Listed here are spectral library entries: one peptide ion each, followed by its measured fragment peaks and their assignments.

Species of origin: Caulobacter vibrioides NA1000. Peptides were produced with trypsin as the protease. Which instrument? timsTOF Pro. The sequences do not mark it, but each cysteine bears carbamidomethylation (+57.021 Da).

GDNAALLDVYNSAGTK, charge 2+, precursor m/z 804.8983
287.0967	11	b3
297.1195	5	?
305.1805	5	y3
313.1151	15	?
330.1397	18	a4
340.1255	5	b4-H2O
355.1389	5	?
358.1350	31	b4
358.1721	7	?
383.1418	6	?
384.1502	28	?
386.1562	5	?
394.1347	5	?
400.1682	20	?
410.2037	18	?
411.1622	6	b5-H2O
412.1469	29	b5-NH3
413.2144	8	?
429.1738	37	b5
429.2122	7	?
438.1999	6	?
443.2147	6	?
444.1904	6	?
446.1644	5	?
463.2533	7	y5
468.2250	5	?
471.2226	6	?
489.2150	14	?
497.2311	18	?
507.2229	12	?
514.2614	20	a6
524.2535	9	b6-H2O
525.2327	41	b6-NH3
541.2975	5	?
542.2568	49	b6
547.2561	5	?
559.2725	6	?
560.2664	6	y6-NH3
561.2253	5	?
577.2780	5	?
577.2964	19	y6
588.2611	5	?
609.3214	8	?
637.3373	9	b7-H2O
638.3156	17	b7-NH3
655.3414	22	b7
735.4069	5	?
740.3571	61	y7
740.3768	6	?
796.3839	7	precursor-NH3 2+
839.4254	38	y8
869.4397	5	b9
954.4500	100	y9
1011.0270	5	?
1027.5818	9	?
1067.5386	74	y10
1124.6324	95	?
1180.6206	46	y11
1251.6569	12	y12
1252.6766	12	?
1255.6721	11	?
1539.7467	10	?
1608.7803	9	precursor
1609.8689	8	?
Posterior probability: 0.99

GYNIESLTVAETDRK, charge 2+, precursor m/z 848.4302
221.0918	1	b2
278.1086	1	?
303.2138	6	y2
335.1375	16	b3
357.1783	1	int(NIE)
363.2011	2	?
401.2029	4	y7-NH3 2+
418.1722	1	?
419.1553	3	?
419.2415	3	?
420.2277	7	?
425.2420	1	?
448.2208	8	b4
450.2109	1	?
495.2546	1	?
515.2046	2	?
518.2248	2	?
518.7404	2	?
519.2923	4	y4
533.2020	2	?
534.3069	2	?
579.7836	2	?
580.2717	2	?
591.2766	3	?
601.3179	2	?
615.8229	1	y11-H2O 2+
616.3299	2	y11-H2O 2+ M+1
618.3129	2	?
623.3082	1	?
630.3337	2	?
632.3311	1	?
645.3272	2	?
646.2855	7	b6-H2O
647.2780	4	b6-NH3
648.3310	5	y5
658.3376	1	?
664.2902	3	b6
672.8615	1	y12-NH3 2+
676.3222	2	?
681.3543	2	y12 2+
719.3721	22	y6
730.8669	1	?
733.3649	1	?
740.4020	2	?
759.3686	3	b7-H2O
761.3572	3	?
778.9393	2	?
818.4248	3	y7
820.4467	2	?
830.4173	2	?
839.4316	1	precursor-H2O 2+
840.4100	3	?
918.4449	1	?
919.4837	18	y8
931.4678	1	?
1032.5812	6	y9
1034.5675	3	?
1119.5962	3	y10
1230.6279	2	y11-H2O
1231.6351	2	y11-NH3
1248.6432	16	y11
1249.6119	1	?
1361.7306	3	y12
1695.8573	100	precursor
Posterior probability: 0.99